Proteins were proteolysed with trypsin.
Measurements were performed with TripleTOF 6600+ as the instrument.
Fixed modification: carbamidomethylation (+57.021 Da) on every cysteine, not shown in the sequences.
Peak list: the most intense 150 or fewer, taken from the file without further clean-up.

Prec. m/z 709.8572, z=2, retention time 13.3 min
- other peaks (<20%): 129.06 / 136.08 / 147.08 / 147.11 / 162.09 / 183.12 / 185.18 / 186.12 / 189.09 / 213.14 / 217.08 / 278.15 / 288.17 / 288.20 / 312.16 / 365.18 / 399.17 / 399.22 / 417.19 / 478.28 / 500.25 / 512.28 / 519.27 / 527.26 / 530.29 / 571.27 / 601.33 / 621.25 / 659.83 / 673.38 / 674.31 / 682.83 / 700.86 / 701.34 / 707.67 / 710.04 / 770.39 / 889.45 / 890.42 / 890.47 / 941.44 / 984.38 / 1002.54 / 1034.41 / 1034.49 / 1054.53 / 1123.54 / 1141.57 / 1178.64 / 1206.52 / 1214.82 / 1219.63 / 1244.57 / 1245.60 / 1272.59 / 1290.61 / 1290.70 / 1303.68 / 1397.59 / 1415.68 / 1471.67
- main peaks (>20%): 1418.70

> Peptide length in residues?
The peptide has 13 residues.

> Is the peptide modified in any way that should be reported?
No, none.

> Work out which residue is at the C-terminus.
K (lysine).

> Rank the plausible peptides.
DIRDQAAGNLSMK (99%)

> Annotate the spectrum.
147.11 -> y1 | 365.18 -> y3 | 500.25 -> b4 | 700.86 -> parent-H2O(2+) | 701.34 -> parent-NH3(2+) | 770.39 -> b7 | 941.44 -> b9 | 1034.49 -> y10 | 1054.53 -> b10 | 1123.54 -> b11-H2O | 1141.57 -> b11 | 1272.59 -> b12 | 1303.68 -> y12 | 1418.70 -> parent

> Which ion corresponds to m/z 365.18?
The peak at m/z 365.18 belongs to y3, i.e. the last 3 residues (SMK), charge 1+.

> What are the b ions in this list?
b4, b7, b9, b10, b11 and b12.

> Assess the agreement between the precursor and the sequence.
The calculated m/z comes out at 709.8565, for an error of +1.0 ppm.